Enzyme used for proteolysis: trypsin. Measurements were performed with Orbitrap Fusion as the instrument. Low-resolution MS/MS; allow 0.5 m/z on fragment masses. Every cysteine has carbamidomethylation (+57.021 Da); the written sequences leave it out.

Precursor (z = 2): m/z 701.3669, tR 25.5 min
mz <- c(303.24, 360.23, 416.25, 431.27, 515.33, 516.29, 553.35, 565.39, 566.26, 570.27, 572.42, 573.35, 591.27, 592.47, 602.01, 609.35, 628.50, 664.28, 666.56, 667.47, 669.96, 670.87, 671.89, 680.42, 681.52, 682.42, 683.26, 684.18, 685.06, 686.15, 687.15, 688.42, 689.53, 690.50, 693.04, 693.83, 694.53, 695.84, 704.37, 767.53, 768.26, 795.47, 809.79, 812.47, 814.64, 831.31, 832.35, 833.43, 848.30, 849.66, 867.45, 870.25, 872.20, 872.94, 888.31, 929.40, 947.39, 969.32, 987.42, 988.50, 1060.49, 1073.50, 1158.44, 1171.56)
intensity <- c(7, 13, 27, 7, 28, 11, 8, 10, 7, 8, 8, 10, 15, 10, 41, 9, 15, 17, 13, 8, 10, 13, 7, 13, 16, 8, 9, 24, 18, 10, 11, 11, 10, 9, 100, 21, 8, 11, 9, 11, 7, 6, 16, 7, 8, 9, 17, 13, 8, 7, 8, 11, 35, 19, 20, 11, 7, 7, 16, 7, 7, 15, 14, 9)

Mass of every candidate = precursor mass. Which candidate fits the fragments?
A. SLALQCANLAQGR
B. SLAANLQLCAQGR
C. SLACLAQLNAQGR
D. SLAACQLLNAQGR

B (SLAANLQLCAQGR). Matched fragment ions of the b and y series: 3 for A, 8 for B, 3 for C and 3 for D.

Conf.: 0.99
Peak labels: 360.23 = y3 | 431.27 = y4 | 591.27 = y5 | 704.37 = y6 | 832.35 = y7 | 570.27 = b6 | 573.35 = y5-H2O | 553.35 = b6-NH3 | 680.42 = b7-H2O